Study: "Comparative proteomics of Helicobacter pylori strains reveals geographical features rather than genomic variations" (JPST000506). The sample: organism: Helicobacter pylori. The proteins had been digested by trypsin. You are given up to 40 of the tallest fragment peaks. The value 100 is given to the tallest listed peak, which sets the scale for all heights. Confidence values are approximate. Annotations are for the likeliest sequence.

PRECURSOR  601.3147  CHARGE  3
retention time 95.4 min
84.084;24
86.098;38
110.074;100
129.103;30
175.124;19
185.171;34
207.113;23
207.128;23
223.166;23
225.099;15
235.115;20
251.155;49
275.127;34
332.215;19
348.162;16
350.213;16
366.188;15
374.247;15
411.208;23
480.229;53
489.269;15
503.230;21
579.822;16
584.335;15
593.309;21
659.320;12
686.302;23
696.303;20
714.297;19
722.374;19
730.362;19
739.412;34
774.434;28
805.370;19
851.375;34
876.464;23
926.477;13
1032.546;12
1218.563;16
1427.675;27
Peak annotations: -
Putative IDs: no confident match